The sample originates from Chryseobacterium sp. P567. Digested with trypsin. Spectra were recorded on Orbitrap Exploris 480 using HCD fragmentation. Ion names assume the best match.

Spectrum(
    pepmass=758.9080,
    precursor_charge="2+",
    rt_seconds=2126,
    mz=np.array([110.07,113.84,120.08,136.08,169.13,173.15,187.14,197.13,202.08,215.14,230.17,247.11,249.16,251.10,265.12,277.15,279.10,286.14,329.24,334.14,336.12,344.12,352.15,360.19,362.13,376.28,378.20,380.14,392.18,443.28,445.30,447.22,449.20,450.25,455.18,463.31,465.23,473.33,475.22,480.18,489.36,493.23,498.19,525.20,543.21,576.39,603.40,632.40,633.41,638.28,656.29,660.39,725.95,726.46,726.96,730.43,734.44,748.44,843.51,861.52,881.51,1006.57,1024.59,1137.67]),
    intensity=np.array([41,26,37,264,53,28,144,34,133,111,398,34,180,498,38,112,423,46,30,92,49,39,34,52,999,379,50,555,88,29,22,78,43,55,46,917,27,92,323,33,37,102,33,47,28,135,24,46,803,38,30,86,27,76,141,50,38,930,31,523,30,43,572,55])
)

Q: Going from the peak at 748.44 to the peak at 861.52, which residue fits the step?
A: The residue mass of leucine or isoleucine (L/I) is 113.08, which matches the gap of 113.08.

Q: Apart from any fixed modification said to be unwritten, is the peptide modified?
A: Yes. Modification list: a TMT 6/10/11-plex tag on K11.

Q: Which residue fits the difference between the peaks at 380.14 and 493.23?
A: It works out to 113.09, which fits leucine or isoleucine (L/I) (residue mass 113.08).

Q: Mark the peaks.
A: imm Y = 136.08; internal-TI-CO = 187.14; internal-TI-H2O = 197.13; internal-TI = 215.14; intact tag = 230.17; internal-YT-H2O = 247.11; internal-IY-CO = 249.16; a_2 = 251.10; internal-YT = 265.12; internal-IY = 277.15; b_2 = 279.10; internal-IDG = 286.14; a_3 = 352.15; internal-YTI-H2O = 360.19; b_3-H2O = 362.13; y_1 = 376.28; internal-YTI = 378.20; b_3 = 380.14; internal-YID = 392.18; y_2-H2O = 445.30; internal-YIDG = 449.20; y_2 = 463.31; a_4 = 465.23; b_4-H2O = 475.22; b_4 = 493.23; y_3 = 576.39; y_4 = 633.41; b_5-H2O = 638.28; b_5 = 656.29; y_5-H2O = 730.43; y_5 = 748.44; y_6-H2O = 843.51; y_6 = 861.52; y_7-H2O = 1006.57; y_7 = 1024.59; y_8 = 1137.67

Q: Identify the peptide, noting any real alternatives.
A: DYTIYIDGISK(+229.16)
Probability correct: 0.99

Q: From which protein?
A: Aminotransferase class I/II-fold pyridoxal phosphate-dependent enzyme (EU348_11375, A0A411DN26, Chryseobacterium indologenes), residues 236 to 246.

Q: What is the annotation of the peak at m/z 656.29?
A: Assignment for m/z 656.29: b_5, i.e. the first 5 residues (DYTIY), charge 1+.

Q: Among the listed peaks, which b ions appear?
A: b2, b3, b4 and b5.